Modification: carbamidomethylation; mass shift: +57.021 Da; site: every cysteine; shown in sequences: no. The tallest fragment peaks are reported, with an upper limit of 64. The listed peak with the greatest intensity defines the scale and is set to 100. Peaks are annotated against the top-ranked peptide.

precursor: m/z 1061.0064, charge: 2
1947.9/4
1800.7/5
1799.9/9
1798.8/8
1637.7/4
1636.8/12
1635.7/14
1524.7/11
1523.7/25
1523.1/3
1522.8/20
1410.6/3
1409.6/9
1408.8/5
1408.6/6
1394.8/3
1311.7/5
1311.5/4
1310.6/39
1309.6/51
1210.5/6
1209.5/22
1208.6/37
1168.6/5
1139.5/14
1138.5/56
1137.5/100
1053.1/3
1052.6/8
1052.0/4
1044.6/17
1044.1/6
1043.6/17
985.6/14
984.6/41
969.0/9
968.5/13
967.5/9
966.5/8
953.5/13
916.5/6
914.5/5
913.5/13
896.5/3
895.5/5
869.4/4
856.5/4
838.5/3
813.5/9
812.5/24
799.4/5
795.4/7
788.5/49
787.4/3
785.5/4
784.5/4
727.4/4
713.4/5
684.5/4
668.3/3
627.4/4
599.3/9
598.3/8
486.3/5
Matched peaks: {"y4+": 598.3, "y5+": 727.4, "y6+": 856.5, "y7+": 953.5, "y9+": 1137.5, "y10+": 1208.6, "y11+": 1309.6, "y12+": 1408.6, "y13+": 1522.8, "y14+": 1635.7, "y15+": 1798.8, "y16++": 968.5, "b4+": 486.3, "b5+": 599.3, "b6+": 713.4, "b7+": 812.5, "b8+": 913.5, "b9+": 984.6, "b11+": 1168.6, "b13+": 1394.8, "b14+": 1523.7, "y6-H2O+": 838.5, "b7-NH3+": 795.4, "b8-H2O+": 895.5, "b9-H2O+": 966.5, "b9-NH3+": 967.5, "a7+": 784.5, "precursor-H2O++": 1052.0, "b7+ iso1": 813.5, "b8+ iso1": 914.5, "b9+ iso1": 985.6, "y9+ iso1": 1138.5, "y10+ iso1": 1209.5, "y11+ iso1": 1310.6, "b14+ iso1": 1524.7}
Best match: KGHYLNVTAPSPEEMYER (prob. 99%)
Calculated mass: 2119.9997 Da
Mass error: -0.7 ppm
Share of listed intensity explained: 73%
Bond coverage: 12 of 17
Taxon: Acidithiobacillus caldus
Measured neutral mass: 2119.998 Da
Order taken from the database: K1-G2, P10-S11, M15-R18

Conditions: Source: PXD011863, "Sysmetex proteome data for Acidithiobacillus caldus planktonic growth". Derived from Acidithiobacillus caldus. Recorded for this sample: material: planktonic cells. Proteins were cut into peptides with trypsin. Recorded on LTQ Orbitrap Elite. Fragment masses are of low resolution, good to about 0.5 m/z.